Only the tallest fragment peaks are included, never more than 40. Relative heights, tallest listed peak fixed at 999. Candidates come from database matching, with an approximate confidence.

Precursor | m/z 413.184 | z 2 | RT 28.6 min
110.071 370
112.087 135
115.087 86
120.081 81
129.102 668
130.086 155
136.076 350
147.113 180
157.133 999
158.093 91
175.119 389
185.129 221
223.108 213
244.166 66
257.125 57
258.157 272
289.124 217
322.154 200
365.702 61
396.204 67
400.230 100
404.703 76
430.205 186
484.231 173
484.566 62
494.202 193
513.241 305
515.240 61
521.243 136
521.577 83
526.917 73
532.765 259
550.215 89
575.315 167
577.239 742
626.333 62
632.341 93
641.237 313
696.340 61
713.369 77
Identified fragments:
175.119,y1 +R
322.154,y2 +M(+15.99)
494.202,y4 +GD
641.237,y5 +M(+15.99)
185.129,b2 +AI
158.093,y1-NH3
258.157,y2-CH4SO
430.205,y4-CH4SO
577.239,y5-CH4SO
157.133,a2
112.087,imm(R-NH3)
Peptide: AIM(+15.99)GDM(+15.99)R
Conf.: very strong, 99%
Competing matches: -
Mods: oxidation on M3 and oxidation on M6; Explained intensity: 46%

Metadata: Digestion enzyme: trypsin. Spectra from Orbitrap Exploris 480, fragmentation method HCD.